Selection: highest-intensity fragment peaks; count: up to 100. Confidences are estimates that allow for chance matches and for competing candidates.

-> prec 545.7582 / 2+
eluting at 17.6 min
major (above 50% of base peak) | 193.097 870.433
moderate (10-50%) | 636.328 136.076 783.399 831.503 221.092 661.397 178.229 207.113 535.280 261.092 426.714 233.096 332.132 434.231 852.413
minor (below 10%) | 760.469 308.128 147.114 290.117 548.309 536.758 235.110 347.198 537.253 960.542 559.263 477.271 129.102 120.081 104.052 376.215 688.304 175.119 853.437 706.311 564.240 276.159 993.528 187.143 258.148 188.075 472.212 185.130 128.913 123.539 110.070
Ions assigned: 147.11 = y1, 276.16 = y2, 347.20 = y3, 434.23 = y4, 535.28 = y5, 636.33 = y6, 783.40 = y7, 870.43 = y8, 221.09 = b2, 308.13 = b3, 129.10 = y1-H2O, 258.15 = y2-H2O, 426.71 = y8-H2O++, 290.12 = b3-H2O, 193.10 = a2, 536.76 = precursor-H2O++, 537.25 = precursor-NH3++, 235.11 = int SF, 120.08 = imm F, 136.08 = imm Y
Best candidate: GYSFTTSAEK
Confidence in the match: confident, 99%
PTMs: none
Bond coverage: 8 of 9

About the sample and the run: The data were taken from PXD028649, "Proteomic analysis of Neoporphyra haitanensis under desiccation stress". Derived from Pyropia haitanensis. Conditions of this sample: material: thalli; treatment: hydrated (control). Peptides were produced with trypsin as the protease. Tandem mass spectra were obtained on Orbitrap Fusion Lumos by means of HCD fragmentation.